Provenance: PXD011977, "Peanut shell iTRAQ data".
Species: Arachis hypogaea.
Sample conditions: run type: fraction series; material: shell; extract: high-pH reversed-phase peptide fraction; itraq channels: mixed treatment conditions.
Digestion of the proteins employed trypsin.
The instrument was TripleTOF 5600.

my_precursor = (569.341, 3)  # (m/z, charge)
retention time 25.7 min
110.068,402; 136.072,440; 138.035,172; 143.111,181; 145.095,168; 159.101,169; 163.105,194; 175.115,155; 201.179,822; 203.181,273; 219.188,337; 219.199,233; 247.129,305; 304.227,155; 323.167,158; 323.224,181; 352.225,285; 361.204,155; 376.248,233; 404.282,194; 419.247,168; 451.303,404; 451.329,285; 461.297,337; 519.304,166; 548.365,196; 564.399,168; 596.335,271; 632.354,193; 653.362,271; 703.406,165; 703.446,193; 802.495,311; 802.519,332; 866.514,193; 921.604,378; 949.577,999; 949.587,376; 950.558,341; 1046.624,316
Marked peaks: 564.399 [y2 +LK[iTRAQ8plex]] | 596.335 [b2 +[iTRAQ8plex]-YQ] | 653.362 [b3 +G]
Rank 1: [iTRAQ8plex]-YQGVNLYLK[iTRAQ8plex] - probable
PTMs: an iTRAQ 8-plex tag on the N-terminus and an iTRAQ 8-plex tag on K9 | Formula: C66[13C]14H128N18[15N]2O20 | Monoisotopic mass: 1705.0024 Da | Bond coverage: 3 of 8 | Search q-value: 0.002